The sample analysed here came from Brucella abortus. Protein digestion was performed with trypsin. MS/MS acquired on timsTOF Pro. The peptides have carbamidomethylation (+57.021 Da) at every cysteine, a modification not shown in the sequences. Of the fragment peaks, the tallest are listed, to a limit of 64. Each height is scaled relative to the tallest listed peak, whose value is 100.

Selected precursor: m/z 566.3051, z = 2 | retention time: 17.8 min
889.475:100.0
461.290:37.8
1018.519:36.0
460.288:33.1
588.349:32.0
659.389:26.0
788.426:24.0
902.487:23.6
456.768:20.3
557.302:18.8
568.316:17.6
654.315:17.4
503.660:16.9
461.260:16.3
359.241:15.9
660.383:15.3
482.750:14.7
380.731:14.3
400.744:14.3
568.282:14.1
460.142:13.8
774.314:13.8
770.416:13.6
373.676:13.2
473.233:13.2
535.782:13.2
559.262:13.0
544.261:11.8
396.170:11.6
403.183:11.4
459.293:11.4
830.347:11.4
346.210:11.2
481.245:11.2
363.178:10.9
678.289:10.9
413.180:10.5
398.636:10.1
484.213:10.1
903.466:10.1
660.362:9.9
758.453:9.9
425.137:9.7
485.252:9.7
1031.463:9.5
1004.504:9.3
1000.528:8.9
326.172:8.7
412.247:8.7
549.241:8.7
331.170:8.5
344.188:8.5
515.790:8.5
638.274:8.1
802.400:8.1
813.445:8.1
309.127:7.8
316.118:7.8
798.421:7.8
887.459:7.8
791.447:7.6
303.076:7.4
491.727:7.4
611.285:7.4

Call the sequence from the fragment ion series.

For the precursor at m/z 566.3051 in charge state 2+, the neutral mass is 1130.596 Da.

y series from the C-terminal end, starting value H2O + H+ (19.018):
y ion 359.241: +340.223 = residues not identified by this step
y ion 460.288: +101.047 = T
y ion 588.349: +128.061 = Q
y ion 659.389: +71.040 = A
y ion 788.426: +129.037 = E
y ion 889.475: +101.049 = T
y ion 1018.519: +129.044 = E
Beyond the last y ion, up to the whole peptide (MH+): 113.08 = L/I

b ladder as read from the N-terminus, with a proton (1.007) as the base:
b ion 344.188: +343.181 = residues not identified by this step
b ion 473.233: +129.045 = E
b ion 544.261: +71.028 = A

So far the sequence reads LETEAQT[340.223], with masses in place of the unread parts. Leu and Ile weigh the same, so both are written L.

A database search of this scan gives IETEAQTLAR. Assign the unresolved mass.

340.223: LAR, 340.222 by calculation
The peptide's calculated mass is 1130.593 Da.

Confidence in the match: 99%
Fragment matches: 359.241 (y3); 460.288 (y4); 588.349 (y5); 659.389 (y6); 788.426 (y7); 889.475 (y8); 1018.519 (y9); 344.188 (b3); 473.233 (b4); 544.261 (b5); 770.416 (y7-H2O); 326.172 (b3-H2O); 654.315 (b6-H2O); 557.302 (parent-H2O++)